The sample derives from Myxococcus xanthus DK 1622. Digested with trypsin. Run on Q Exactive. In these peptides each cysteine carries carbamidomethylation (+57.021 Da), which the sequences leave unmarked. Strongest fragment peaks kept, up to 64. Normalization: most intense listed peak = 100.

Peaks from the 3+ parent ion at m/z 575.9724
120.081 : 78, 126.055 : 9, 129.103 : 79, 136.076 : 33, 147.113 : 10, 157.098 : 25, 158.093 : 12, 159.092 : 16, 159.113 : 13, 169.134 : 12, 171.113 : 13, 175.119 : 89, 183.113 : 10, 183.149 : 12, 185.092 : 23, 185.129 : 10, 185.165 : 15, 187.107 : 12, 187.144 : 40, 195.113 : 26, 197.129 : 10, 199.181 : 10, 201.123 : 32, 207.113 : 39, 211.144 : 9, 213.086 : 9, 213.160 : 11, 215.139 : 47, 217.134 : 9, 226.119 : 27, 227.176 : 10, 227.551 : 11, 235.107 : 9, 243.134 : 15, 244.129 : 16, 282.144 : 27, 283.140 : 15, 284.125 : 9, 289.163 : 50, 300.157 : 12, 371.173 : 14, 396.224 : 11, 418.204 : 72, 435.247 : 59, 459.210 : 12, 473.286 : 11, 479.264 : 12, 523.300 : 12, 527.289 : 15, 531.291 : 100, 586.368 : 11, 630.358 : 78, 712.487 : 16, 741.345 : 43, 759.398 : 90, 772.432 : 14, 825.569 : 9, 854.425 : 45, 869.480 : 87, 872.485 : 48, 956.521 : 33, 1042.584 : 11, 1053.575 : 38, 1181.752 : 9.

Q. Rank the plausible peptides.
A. {"LTEDPQGLLEVLENR": 0.99}

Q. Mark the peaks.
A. 158.09 is y1-17, 171.11 is int(GL), 175.12 is y1, 185.09 is int(DP-28), 185.17 is int(VL-28), 187.14 is a2, 197.13 is b2-18, 199.18 is int(LL-28), 213.09 is int(DP), 213.16 is int(VL), 215.14 is b2, 226.12 is int(PQ), 227.18 is int(LL), 243.13 is int(LE), 283.14 is int(PQG), 289.16 is y2, 396.22 is int(PQGL), 418.20 is y3, 459.21 is b4, 531.29 is y4, 630.36 is y5, 741.35 is b7, 759.40 is y6, 854.43 is b8, 872.49 is y7, 1042.58 is y9

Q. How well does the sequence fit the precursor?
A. The calculated m/z is 575.9721, so the error is +0.5 ppm.

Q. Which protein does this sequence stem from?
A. Permease (MXAN_1604, Q1DBW7), residues 204 to 218.